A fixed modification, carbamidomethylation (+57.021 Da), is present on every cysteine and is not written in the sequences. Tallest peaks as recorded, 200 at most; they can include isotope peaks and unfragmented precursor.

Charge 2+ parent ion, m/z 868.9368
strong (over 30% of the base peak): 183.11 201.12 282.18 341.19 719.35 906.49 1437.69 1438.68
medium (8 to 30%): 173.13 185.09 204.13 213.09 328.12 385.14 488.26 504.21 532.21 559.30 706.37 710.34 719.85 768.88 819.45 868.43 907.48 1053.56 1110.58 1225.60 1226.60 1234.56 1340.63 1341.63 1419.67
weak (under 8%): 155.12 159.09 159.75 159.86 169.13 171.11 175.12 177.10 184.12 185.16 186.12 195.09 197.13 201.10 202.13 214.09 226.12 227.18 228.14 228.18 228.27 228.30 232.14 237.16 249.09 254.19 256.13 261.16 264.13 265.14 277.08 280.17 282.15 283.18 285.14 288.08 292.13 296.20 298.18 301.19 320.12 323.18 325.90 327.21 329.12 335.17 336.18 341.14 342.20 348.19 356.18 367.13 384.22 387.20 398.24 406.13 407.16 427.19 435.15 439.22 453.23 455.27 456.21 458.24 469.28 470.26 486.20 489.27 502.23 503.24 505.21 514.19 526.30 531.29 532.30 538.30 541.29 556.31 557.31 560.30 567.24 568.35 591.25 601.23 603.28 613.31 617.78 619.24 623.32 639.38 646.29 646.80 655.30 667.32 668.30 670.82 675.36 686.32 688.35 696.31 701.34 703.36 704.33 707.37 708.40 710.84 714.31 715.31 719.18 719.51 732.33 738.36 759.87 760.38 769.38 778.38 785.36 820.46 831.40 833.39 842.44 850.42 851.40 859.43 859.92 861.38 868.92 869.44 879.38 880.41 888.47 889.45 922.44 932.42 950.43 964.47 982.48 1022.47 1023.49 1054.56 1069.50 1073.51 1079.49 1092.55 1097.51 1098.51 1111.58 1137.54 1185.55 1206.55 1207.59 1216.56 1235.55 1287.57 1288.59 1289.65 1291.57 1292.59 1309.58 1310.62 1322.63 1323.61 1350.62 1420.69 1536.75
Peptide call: VTVPDDGFSLFAFHGK, probability 0.99
Modified residues: none; Elemental formula: C82H117N19O23; Error: +1.2 ppm; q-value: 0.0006; Species: Bombyx mori; Precursor neutral mass: 1735.859 Da
Fragment assignments: 204.13: y2, 341.19: y3, 488.26: y4, 559.30: y5, 706.37: y6, 819.45: y7, 906.49: y8, 1053.56: y9, 1110.58: y10, 1225.60: y11, 613.31: y11 2+, 1340.63: y12, 670.82: y12 2+, 1437.69: y13, 719.35: y13 2+, 1536.75: y14, 768.88: y14 2+, 201.12: b2, 831.40: b8, 186.12: y2-H2O, 323.18: y3-H2O, 888.47: y8-H2O, 889.45: y8-NH3, 1207.59: y11-H2O, 1322.63: y12-H2O, 1323.61: y12-NH3, 1419.67: y13-H2O, 710.34: y13-H2O 2+, 759.87: y14-H2O 2+, 183.11: b2-H2O, 282.18: b3-H2O, 173.13: a2, 169.13: int(VP-CO), 185.09: int(PD-CO), 195.09: int(HG), 197.13: int(VP), 213.09: int(PD), 261.16: int(LF), 280.17: int(TVP-H2O), 285.14: int(FH), 288.08: int(DDG), 292.13: int(GFS), 298.18: int(TVP), 320.12: int(DGF), 328.12: int(PDD), 348.19: int(FSL), 385.14: int(PDDG), 407.16: int(DGFS), 427.19: int(VPDD), 435.15: int(DDGF), 503.24: int(FAFH), 532.21: int(PDDGF), 619.24: int(PDDGFS), 184.12: b2-H2O 13C, 202.13: b2 13C, 214.09: int(PD) 13C, 283.18: b3-H2O 13C, 329.12: int(PDD) 13C, 342.20: y3 13C, 489.27: y4 13C, 560.30: y5 13C, 707.37: y6 13C, 710.84: y13-H2O 2+ 13C, 719.85: y13 2+ 13C, 769.38: y14 2+ 13C, 820.46: y7 13C, 1054.56: y9 13C, 1111.58: y10 13C, 1226.60: y11 13C, 1341.63: y12 13C, 1438.68: y13 13C

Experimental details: The sample analysed here came from Bombyx mori. The sample: material: whole animal; time: pupa, day 3 post-pupation; stage: pupa. The proteins had been digested by trypsin. MS/MS on Orbitrap Exploris 480, fragmentation by HCD.